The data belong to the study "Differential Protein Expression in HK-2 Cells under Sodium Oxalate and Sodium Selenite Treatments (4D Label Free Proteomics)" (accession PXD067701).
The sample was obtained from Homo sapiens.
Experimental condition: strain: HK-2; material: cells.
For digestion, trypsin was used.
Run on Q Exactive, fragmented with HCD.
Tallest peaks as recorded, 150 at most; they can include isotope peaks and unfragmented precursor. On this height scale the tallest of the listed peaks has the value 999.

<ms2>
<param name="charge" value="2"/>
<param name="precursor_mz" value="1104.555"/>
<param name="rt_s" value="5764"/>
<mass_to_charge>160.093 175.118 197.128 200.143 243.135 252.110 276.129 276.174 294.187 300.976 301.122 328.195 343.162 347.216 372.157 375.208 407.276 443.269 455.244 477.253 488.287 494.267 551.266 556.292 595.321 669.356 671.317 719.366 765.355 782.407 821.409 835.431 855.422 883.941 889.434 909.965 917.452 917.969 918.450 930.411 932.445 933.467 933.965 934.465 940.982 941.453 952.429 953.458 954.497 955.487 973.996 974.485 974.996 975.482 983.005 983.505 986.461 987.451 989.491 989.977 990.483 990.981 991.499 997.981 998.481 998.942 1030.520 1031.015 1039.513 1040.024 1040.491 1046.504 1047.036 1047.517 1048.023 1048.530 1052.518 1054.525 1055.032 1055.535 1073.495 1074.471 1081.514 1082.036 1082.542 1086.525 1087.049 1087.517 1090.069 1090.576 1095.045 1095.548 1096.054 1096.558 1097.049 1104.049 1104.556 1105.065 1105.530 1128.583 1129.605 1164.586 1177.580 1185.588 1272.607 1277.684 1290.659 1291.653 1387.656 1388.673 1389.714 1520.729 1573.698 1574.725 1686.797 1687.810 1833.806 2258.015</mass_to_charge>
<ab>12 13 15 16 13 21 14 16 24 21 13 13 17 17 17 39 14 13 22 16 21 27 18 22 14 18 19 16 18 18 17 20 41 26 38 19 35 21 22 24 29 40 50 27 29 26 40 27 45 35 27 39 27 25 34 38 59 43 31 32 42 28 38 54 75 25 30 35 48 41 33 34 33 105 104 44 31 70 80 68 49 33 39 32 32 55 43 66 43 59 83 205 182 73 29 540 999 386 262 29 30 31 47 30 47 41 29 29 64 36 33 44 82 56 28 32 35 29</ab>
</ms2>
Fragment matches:
276.13  b3
375.21  b4
455.24  y4
556.29  y5
669.36  y6
855.42  y8
917.45  y17++
954.50  y9
1095.55  prec-H2O++
1096.05  prec-H2O++ M+1
1096.56  prec-H2O++ M+2
1128.58  y11
1185.59  y12
1272.61  y13
1387.66  y14
1573.70  y15
1686.80  y16
1687.81  y16 M+1
Possible peptides:
#1 FGAVFLWDSGSSVGEITGHNK (99%)
Elemental formula: C100H146N26O31 | Calculated mass: 2207.0647 Da | Explained intensity: 16% | Protein's organism: Homo sapiens | Measured neutral mass: 2207.095 Da | Residues whose order the peaks leave open: F1-A3, G14-E15, G18-K21